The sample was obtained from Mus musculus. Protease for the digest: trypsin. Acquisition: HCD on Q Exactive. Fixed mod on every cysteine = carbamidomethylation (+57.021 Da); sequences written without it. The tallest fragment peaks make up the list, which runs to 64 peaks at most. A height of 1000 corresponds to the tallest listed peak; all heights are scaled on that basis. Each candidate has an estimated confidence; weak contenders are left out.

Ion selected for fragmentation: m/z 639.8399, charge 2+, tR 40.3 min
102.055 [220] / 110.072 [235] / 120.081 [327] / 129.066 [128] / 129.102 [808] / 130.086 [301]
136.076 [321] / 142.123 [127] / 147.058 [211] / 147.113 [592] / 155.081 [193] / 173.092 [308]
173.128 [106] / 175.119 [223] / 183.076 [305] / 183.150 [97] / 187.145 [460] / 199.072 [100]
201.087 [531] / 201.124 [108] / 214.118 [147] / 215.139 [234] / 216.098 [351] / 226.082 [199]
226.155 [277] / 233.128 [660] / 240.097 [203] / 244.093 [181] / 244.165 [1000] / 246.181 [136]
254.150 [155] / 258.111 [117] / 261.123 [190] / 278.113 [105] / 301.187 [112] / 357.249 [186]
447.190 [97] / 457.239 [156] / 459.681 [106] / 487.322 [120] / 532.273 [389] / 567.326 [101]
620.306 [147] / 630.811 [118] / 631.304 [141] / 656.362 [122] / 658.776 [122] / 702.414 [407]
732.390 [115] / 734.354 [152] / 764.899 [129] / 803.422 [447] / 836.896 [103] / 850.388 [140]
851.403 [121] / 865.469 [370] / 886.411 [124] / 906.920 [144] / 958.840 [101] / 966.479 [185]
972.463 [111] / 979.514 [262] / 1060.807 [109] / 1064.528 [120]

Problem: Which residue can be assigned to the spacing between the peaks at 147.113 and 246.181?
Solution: For a gap of 99.068, the match is valine (V), with residue mass 99.068.

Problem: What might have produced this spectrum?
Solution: EAVNYSQQLVK - secure, 99%

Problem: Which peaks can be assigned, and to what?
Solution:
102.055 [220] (a(1)) / 110.072 [235] (none) / 120.081 [327] (none) / 129.066 [128] (none) / 129.102 [808] (y(1)-18) / 130.086 [301] (y(1)-17)
136.076 [321] (immonium Y) / 142.123 [127] (none) / 147.058 [211] (none) / 147.113 [592] (y(1)) / 155.081 [193] (none) / 173.092 [308] (a(2))
173.128 [106] (none) / 175.119 [223] (none) / 183.076 [305] (b(2)-18) / 183.150 [97] (none) / 187.145 [460] (none) / 199.072 [100] (none)
201.087 [531] (b(2)) / 201.124 [108] (none) / 214.118 [147] (none) / 215.139 [234] (none) / 216.098 [351] (none) / 226.082 [199] (none)
226.155 [277] (none) / 233.128 [660] (none) / 240.097 [203] (none) / 244.093 [181] (none) / 244.165 [1000] (none) / 246.181 [136] (y(2))
254.150 [155] (none) / 258.111 [117] (none) / 261.123 [190] (none) / 278.113 [105] (none) / 301.187 [112] (none) / 357.249 [186] (none)
447.190 [97] (none) / 457.239 [156] (internal SQQL) / 459.681 [106] (none) / 487.322 [120] (y(4)) / 532.273 [389] (none) / 567.326 [101] (none)
620.306 [147] (none) / 630.811 [118] (none) / 631.304 [141] (none) / 656.362 [122] (none) / 658.776 [122] (none) / 702.414 [407] (y(6))
732.390 [115] (none) / 734.354 [152] (none) / 764.899 [129] (none) / 803.422 [447] (none) / 836.896 [103] (none) / 850.388 [140] (none)
851.403 [121] (none) / 865.469 [370] (y(7)) / 886.411 [124] (none) / 906.920 [144] (none) / 958.840 [101] (none) / 966.479 [185] (none)
972.463 [111] (none) / 979.514 [262] (y(8)) / 1060.807 [109] (none) / 1064.528 [120] (none)

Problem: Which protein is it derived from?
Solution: Centrosomal protein of 290 kDa (Cep290, Q6A078), residues 719 to 729.

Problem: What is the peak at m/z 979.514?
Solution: m/z 979.514 = y(8); the last 8 residues (NYSQQLVK), charge 1+.